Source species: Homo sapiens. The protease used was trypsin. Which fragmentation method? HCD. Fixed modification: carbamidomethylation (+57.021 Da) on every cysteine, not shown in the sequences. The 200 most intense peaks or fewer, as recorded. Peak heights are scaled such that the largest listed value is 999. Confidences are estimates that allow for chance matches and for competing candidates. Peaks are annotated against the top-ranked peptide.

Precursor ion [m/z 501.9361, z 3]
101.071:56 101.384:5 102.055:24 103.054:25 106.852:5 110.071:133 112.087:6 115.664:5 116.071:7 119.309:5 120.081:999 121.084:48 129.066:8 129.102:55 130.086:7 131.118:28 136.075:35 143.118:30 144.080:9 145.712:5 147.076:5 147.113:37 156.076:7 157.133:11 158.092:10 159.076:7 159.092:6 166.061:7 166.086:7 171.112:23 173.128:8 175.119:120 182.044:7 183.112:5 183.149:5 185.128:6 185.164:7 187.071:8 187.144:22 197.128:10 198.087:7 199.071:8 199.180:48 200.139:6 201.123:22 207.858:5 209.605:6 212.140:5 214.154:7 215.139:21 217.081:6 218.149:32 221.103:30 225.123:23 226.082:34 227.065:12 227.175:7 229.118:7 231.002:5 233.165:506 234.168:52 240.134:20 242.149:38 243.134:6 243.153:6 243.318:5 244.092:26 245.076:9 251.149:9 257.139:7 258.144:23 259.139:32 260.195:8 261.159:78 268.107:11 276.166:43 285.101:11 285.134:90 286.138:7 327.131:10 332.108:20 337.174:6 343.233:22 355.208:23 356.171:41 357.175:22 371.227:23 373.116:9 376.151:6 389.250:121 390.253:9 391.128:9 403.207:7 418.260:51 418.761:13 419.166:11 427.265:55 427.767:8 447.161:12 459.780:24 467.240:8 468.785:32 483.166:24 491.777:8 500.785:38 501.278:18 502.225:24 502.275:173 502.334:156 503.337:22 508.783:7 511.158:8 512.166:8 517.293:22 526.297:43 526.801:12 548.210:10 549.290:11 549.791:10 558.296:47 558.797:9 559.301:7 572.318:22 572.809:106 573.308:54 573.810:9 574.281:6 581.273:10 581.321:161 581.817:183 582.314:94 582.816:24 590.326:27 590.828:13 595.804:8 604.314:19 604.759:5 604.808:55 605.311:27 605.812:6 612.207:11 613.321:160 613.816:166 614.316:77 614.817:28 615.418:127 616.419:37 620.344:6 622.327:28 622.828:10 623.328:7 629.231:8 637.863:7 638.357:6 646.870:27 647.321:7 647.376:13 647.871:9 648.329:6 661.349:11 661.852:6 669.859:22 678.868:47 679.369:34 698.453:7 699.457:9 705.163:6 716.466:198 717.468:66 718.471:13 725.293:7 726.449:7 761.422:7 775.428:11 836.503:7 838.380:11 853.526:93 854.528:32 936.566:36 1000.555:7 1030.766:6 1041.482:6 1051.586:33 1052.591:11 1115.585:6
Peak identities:
m/z 175.12: y(1)
m/z 276.17: y(2)
m/z 389.25: y(3)
m/z 615.42: y(5)
m/z 716.47: y(6)
m/z 853.53: y(7)
m/z 427.27: y(7)^2
m/z 1000.56: y(8)
m/z 1115.59: y(9)
m/z 558.30: y(9)^2
m/z 622.33: y(10)^2
m/z 678.87: y(11)^2
m/z 261.16: b(2)
m/z 158.09: y(1)-NH3
m/z 259.14: y(2)-NH3
m/z 698.45: y(6)-H2O
m/z 836.50: y(7)-NH3
m/z 418.26: y(7)-H2O^2
m/z 936.57: y(8)-CH4SO
m/z 491.78: y(8)-H2O^2
m/z 1051.59: y(9)-CH4SO
m/z 526.30: y(9)-CH4SO^2
m/z 549.29: y(9)-H2O^2
m/z 590.33: y(10)-CH4SO^2
m/z 613.32: y(10)-H2O^2
m/z 613.82: y(10)-NH3^2
m/z 646.87: y(11)-CH4SO^2
m/z 669.86: y(11)-H2O^2
m/z 233.17: a(2)
m/z 187.14: internal TL-CO
m/z 197.13: internal TL-H2O
m/z 199.18: internal LL-CO
m/z 214.15: internal LQ-CO
m/z 215.14: internal TL
m/z 227.18: internal LL
m/z 242.15: internal LQ
m/z 244.09: internal QD
m/z 285.10: internal M(ox)H
m/z 357.18: internal LQD
m/z 391.13: internal QDM(ox)
m/z 101.07: Q immonium
m/z 110.07: H immonium
m/z 112.09: R-NH3 immonium
m/z 120.08: F immonium
m/z 121.08: F immonium iso1
m/z 234.17: a(2) iso1
m/z 243.15: internal LQ iso1
m/z 390.25: y(3) iso1
m/z 418.76: y(7)-H2O^2 iso1
m/z 427.77: y(7)^2 iso1
m/z 526.80: y(9)-CH4SO^2 iso1
m/z 549.79: y(9)-H2O^2 iso1
m/z 558.80: y(9)^2 iso1
m/z 559.30: y(9)^2 iso2
m/z 590.83: y(10)-CH4SO^2 iso1
m/z 614.32: y(10)-NH3^2 iso1
m/z 614.82: y(10)-NH3^2 iso2
m/z 616.42: y(5) iso1
m/z 622.83: y(10)^2 iso1
m/z 623.33: y(10)^2 iso2
m/z 647.38: y(11)-CH4SO^2 iso1
m/z 679.37: y(11)^2 iso1
m/z 717.47: y(6) iso1
m/z 718.47: y(6) iso2
m/z 854.53: y(7) iso1
m/z 1052.59: y(9)-CH4SO iso1
Top hit: FLQDM(ox)HTLLLTR, 99%
PTMs: oxidation on M5 | Formula: C67H110N18O19S | Monoisotopic mass: 1502.7915 Da | Intensity explained: 62% | Cleavages seen: 10 of 11 | Measured neutral mass: 1502.786 Da